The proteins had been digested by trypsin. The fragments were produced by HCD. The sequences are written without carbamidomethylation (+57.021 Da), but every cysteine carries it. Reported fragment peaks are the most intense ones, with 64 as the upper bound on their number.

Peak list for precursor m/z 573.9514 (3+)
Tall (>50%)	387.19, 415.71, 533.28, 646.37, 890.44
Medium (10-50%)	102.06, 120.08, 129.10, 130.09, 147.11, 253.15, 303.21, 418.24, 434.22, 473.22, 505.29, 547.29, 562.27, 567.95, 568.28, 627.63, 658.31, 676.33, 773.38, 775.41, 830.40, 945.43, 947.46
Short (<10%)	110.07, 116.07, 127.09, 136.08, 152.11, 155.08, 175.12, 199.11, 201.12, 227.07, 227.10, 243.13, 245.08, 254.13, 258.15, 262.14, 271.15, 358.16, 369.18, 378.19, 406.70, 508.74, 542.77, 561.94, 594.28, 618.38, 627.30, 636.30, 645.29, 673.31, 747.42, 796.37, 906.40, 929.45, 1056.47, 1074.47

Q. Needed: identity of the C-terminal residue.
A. Lysine (K).

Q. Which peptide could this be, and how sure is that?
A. NRYVLEDGPEEDRK, 99%

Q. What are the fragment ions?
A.
147.11 → y1
303.21 → y2
152.11 → y2 2+
418.24 → y3
547.29 → y4
676.33 → y5
773.38 → y6
387.19 → y6 2+
830.40 → y7
415.71 → y7 2+
945.43 → y8
473.22 → y8 2+
1074.47 → y9
594.28 → y10 2+
271.15 → b2
434.22 → b3
533.28 → b4
646.37 → b5
775.41 → b6
890.44 → b7
947.46 → b8
129.10 → y1-H2O
130.09 → y1-NH3
658.31 → y5-H2O
378.19 → y6-H2O 2+
406.70 → y7-H2O 2+
1056.47 → y9-H2O
254.13 → b2-NH3
929.45 → b8-H2O
505.29 → a4
618.38 → a5
747.42 → a6
567.95 → precursor-H2O 3+
568.28 → precursor-NH3 3+
127.09 → GP-CO internal
155.08 → GP internal
199.11 → PE-CO internal
227.07 → ED-H2O internal
227.10 → PE internal
243.13 → LE internal
245.08 → ED internal
358.16 → LED internal
102.06 → E immonium
136.08 → Y immonium

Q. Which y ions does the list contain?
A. y1, y2, y3, y4, y5, y6, y7, y8, y9 and y10.